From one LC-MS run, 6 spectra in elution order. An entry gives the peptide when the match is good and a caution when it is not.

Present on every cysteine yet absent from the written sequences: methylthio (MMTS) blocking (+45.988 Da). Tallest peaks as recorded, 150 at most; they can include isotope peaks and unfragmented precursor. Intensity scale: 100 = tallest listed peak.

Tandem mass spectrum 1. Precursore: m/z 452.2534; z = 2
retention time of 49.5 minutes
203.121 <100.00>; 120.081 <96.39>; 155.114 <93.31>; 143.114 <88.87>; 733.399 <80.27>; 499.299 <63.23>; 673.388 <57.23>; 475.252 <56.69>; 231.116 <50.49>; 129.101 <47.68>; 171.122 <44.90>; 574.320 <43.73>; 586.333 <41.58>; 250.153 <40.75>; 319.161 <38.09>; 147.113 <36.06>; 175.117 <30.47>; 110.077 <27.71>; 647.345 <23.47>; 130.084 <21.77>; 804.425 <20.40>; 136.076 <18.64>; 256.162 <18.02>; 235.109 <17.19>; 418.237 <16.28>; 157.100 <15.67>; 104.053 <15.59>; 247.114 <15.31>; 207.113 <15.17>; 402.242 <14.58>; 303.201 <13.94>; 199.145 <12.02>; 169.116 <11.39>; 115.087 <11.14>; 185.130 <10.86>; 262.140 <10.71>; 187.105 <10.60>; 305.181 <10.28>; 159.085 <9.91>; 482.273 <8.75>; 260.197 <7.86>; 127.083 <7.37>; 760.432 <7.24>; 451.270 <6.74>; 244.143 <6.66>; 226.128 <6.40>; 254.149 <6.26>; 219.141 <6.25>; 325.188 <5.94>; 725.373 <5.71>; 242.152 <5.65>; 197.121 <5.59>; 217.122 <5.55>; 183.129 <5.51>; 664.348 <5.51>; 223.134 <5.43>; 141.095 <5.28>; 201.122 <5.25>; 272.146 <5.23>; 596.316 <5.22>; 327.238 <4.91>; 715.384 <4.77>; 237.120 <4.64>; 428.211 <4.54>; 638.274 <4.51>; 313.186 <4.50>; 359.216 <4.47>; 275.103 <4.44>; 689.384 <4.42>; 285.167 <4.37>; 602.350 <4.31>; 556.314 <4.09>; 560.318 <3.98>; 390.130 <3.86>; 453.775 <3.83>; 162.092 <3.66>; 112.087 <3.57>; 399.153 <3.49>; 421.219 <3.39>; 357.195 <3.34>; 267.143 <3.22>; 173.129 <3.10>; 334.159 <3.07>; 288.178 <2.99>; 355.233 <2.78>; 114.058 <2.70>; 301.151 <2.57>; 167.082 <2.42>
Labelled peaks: 147.113 is y1 +K; 262.140 is y2 +D; 319.161 is y3 +G; 475.252 is y5 +GV; 574.320 is y6 +V; 673.388 is y7 +V; 804.425 is y8 +M; 231.116 is b2 +VM; 129.101 is y1-18; 130.084 is y1-17; 301.151 is y3-18; 556.314 is y6-18; 203.121 is a2; 313.186 is internal VGVG; 355.233 is internal VVGV; 104.053 is Imm-M
Suggested sequence: VMVVGVGDK
Estimated probability: 0.99
Not ruled out: none close
Modified residues: none; Chemical formula: C39H70N10O12S; Cleavages seen: 7 of 8

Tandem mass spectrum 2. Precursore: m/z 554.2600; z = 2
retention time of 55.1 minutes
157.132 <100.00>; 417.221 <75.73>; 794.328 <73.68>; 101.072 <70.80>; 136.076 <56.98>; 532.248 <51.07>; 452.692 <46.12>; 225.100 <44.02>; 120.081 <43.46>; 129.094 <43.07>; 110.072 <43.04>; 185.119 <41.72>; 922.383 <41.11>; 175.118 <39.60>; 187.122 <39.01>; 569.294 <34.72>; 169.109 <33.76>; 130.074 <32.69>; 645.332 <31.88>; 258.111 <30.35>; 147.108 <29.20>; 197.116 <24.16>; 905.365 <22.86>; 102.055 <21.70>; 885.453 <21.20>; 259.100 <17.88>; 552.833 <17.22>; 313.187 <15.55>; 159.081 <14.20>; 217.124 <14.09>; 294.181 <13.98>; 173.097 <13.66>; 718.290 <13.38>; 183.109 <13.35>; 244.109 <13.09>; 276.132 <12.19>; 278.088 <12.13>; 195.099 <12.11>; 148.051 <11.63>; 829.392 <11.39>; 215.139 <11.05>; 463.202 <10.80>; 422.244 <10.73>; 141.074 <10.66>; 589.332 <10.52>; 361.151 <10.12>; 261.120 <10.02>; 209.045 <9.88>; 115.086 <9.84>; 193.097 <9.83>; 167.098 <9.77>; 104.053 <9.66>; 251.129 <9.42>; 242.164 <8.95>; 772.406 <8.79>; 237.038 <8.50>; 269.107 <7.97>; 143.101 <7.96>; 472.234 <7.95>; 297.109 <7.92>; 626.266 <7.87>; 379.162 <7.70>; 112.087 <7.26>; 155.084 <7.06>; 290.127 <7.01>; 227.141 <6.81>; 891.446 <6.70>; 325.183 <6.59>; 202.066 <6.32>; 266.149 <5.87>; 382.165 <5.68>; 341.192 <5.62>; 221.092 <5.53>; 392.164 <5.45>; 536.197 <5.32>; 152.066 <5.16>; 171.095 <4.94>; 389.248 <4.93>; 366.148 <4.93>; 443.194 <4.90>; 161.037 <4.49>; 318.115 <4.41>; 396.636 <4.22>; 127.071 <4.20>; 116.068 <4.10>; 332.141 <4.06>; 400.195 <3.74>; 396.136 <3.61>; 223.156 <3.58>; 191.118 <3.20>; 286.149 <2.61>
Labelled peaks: 175.118 is y1 +R; 417.221 is y4 +GGQ; 532.248 is y5 +D; 645.332 is y6 +I; 794.328 is y7 +C; 922.383 is y8 +Q; 313.187 is b3 +AIQ; 286.149 is y2-17; 400.195 is y4-17; 905.365 is y8-17; 452.692 is y8-18^2; 157.132 is a2; 101.072 is Imm-Q; 112.087 is Imm-R-17
Suggested sequence: AIQCIDGGQR selected as M+1
Estimated probability: 0.99
Not ruled out: none close
Modified residues: only the fixed ones; Chemical formula: C43H75N15O15S2; Cleavages seen: 6 of 9

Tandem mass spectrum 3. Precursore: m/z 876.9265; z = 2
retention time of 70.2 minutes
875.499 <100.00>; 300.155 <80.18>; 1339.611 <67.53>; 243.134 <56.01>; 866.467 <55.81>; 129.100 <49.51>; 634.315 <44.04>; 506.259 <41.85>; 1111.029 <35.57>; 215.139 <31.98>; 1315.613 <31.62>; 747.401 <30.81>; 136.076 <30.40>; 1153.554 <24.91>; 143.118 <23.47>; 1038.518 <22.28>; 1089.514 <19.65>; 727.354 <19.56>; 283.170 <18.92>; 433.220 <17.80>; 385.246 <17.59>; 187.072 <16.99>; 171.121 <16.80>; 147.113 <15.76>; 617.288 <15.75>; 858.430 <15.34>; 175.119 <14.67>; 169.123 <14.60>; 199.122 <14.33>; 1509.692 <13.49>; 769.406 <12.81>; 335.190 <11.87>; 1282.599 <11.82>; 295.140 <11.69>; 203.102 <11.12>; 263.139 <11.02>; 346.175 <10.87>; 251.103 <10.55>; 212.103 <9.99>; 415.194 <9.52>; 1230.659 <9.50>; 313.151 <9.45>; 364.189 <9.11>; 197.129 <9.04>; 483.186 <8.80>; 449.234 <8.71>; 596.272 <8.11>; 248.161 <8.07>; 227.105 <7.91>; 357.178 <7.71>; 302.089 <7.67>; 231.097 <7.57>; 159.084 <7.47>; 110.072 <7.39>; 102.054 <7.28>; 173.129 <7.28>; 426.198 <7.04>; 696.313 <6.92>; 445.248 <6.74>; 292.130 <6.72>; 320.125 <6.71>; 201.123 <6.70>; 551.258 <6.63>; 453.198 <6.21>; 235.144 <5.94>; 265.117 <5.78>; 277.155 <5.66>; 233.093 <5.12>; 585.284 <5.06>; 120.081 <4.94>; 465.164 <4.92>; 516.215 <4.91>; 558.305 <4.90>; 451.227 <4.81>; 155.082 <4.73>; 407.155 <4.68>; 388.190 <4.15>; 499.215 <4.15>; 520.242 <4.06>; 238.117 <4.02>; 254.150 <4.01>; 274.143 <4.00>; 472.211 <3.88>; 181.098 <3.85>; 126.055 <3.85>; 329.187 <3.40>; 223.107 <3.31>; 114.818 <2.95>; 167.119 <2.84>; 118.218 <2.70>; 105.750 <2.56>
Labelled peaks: 147.113 is y1 +K; 248.161 is y2 +T; 335.190 is y3 +S; 449.234 is y4 +N; 506.259 is y5 +G; 634.315 is y6 +Q; 747.401 is y7 +I; 1038.518 is y9 +YQ; 1153.554 is y10 +D; 1282.599 is y11 +E; 1339.611 is y12 +G; 1509.692 is y14 +GI; 243.134 is b2 +LE; 300.155 is b3 +G; 617.288 is y6-17; 858.430 is y8-17; 696.313 is b7-18; 215.139 is a2; 187.072 is internal EG; 292.130 is internal YQ; 357.178 is internal EGIG; 407.155 is internal DYQ; 465.164 is internal GEDY; 520.242 is internal DYQI; 102.054 is Imm-E; 136.076 is Imm-Y
Suggested sequence: LEGIGEDYQIQGNSTK selected as M+1
Estimated probability: 0.99
Not ruled out: none close
Modified residues: none; Chemical formula: C74H118N20O29; Cleavages seen: 13 of 15

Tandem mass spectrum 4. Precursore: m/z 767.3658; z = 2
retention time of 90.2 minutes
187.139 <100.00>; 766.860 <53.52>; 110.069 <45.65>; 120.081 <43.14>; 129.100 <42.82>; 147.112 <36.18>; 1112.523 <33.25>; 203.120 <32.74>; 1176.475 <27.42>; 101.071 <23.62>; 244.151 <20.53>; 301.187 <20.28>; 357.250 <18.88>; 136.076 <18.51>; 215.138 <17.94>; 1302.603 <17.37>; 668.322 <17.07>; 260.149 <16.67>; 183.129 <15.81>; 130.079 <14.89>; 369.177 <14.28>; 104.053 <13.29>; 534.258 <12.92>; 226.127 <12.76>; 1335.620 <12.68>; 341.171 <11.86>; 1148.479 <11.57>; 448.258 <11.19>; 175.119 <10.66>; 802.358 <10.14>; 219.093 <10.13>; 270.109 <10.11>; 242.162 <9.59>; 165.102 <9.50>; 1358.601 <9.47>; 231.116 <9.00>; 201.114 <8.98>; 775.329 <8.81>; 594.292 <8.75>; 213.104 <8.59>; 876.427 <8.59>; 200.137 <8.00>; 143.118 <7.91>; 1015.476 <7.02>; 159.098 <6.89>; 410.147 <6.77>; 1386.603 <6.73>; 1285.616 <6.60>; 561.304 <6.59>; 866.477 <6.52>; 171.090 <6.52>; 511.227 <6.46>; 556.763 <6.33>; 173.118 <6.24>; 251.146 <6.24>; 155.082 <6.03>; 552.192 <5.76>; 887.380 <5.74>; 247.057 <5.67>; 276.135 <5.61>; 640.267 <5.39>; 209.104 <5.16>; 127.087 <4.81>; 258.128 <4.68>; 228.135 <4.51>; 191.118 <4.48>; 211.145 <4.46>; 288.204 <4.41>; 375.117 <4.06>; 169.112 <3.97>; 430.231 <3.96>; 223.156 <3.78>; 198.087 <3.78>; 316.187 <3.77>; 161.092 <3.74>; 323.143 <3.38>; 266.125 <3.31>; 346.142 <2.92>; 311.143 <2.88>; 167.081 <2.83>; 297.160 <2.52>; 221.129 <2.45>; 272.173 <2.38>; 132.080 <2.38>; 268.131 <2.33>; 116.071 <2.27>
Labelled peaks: 147.112 is y1 +K; 357.250 is y3 +PL; 594.292 is y9^2; 1302.603 is y10 +D; 231.116 is b2 +MV; 346.142 is b3 +D; 802.358 is b6 +NWR; 1176.475 is b9 +PCQ; 1386.603 is b11 +PL; 213.104 is b2-18; 203.120 is a2; 1148.479 is a9; 766.860 is parent^2; 101.071 is Imm-Q; 104.053 is Imm-M
Suggested sequence: MVDNWRPCQPLK selected as M+1
Estimated probability: 0.40
Not ruled out: none close

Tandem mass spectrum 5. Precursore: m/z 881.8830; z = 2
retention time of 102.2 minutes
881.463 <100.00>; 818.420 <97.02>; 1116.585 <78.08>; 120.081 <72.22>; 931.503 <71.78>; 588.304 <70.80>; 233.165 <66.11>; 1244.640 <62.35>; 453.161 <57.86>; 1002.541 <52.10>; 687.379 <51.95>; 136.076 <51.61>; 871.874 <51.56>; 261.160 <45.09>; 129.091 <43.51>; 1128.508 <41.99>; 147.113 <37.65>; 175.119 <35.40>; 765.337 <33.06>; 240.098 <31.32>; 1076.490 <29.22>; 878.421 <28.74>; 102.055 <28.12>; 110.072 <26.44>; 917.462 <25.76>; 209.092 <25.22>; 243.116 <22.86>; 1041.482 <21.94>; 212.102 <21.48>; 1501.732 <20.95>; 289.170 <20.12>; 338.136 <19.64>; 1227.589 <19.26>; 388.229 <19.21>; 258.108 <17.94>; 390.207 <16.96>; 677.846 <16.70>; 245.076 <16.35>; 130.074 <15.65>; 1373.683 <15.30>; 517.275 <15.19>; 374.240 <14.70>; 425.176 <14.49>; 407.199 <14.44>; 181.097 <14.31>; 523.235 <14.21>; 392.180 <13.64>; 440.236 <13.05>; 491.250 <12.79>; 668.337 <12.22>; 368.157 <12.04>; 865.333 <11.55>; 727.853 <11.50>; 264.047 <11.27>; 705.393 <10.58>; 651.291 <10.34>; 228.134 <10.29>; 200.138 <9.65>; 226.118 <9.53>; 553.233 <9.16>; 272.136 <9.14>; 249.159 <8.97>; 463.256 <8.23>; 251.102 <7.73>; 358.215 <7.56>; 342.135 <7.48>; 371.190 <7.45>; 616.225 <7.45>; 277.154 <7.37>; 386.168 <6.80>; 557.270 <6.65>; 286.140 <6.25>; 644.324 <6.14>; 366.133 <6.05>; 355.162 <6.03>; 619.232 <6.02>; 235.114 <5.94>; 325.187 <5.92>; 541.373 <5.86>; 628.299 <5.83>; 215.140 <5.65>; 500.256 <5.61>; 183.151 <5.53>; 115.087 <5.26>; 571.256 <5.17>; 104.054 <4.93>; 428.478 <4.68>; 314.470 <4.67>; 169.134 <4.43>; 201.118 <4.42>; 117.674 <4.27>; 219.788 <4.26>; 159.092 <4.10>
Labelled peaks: 147.113 is y1 +K; 374.240 is y3 +NL; 523.235 is y4 +C; 651.291 is y5 +Q; 765.337 is y6 +N; 878.421 is y7 +L; 1041.482 is y8 +Y; 1128.508 is y9 +S; 226.118 is b2 +QP; 355.162 is b3 +E; 209.092 is b2-17; 338.136 is b3-17; 453.161 is b4-17; 616.225 is b5-17; 865.333 is b7-18; 871.874 is parent-18^2; 102.055 is Imm-E; 136.076 is Imm-Y
Suggested sequence: QPEDYSYLNQCNLK selected as M+2
Estimated probability: 0.98
Not ruled out: none close
Modified residues: only the fixed ones; Chemical formula: C75H113N19O26S2; Cleavages seen: 10 of 13

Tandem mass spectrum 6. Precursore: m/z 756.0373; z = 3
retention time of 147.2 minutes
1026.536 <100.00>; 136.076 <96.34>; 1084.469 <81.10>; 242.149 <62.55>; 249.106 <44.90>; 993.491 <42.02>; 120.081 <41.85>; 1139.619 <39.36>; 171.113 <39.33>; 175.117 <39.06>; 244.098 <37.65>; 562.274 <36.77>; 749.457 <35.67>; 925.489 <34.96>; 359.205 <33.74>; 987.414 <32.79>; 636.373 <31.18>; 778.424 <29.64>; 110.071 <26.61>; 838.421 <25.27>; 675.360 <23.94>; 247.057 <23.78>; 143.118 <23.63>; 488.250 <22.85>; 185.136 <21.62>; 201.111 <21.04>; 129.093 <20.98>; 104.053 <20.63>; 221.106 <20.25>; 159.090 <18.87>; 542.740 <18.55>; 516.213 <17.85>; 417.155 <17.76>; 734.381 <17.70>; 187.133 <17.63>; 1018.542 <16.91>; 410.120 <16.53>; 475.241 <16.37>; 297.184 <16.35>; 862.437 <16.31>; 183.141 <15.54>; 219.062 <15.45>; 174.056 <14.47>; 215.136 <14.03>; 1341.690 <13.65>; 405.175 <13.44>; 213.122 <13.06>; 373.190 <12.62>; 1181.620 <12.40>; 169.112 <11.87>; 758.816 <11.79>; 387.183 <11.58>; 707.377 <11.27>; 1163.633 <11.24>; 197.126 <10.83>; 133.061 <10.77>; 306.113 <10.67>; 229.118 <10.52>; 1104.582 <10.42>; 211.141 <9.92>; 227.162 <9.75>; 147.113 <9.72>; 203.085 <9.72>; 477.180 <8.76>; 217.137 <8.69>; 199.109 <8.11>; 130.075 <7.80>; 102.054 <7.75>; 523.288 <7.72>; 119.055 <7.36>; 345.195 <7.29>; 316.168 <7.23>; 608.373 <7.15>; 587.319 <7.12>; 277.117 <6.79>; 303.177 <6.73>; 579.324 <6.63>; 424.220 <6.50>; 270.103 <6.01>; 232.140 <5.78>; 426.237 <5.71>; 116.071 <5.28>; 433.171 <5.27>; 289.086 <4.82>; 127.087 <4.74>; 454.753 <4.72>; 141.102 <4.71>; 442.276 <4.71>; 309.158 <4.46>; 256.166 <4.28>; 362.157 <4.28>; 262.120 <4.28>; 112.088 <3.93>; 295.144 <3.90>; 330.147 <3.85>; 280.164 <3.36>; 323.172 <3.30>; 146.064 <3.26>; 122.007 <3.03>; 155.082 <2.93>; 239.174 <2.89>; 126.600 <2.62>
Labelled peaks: 175.117 is y1 +R; 232.140 is y2 +G; 475.241 is y4 +GW; 562.274 is y5 +S; 675.360 is y6 +L; 838.421 is y7 +Y; 987.414 is y8 +C; 1084.469 is y9 +P; 542.740 is y9^2; 758.816 is y13^2; 211.141 is b2 +LP; 636.373 is b7; 749.457 is b8 +L; 1181.620 is b12; 608.373 is a7; 323.172 is internal PPAG; 410.120 is internal YPC; 424.220 is internal PPAGT; 426.237 is internal PAGTV; 433.171 is internal PN[+0.9840]GY; 523.288 is internal PPAGTV; 112.088 is Imm-R-17; 136.076 is Imm-Y; 159.090 is Imm-W
Suggested sequence: LPPAGTVLPN[+0.9840]GYPCYLSGWGR selected as M+1
Estimated probability: 0.90
Not ruled out: none close
Modified residues: deamidation on N10; Chemical formula: C104H153N25O28S2; Cleavages seen: 11 of 20

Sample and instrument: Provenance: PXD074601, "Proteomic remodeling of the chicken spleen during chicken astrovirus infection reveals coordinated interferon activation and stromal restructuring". The sample was obtained from Gallus gallus. The proteins were cleaved with trypsin. The experiment used Q Exactive as its mass spectrometer.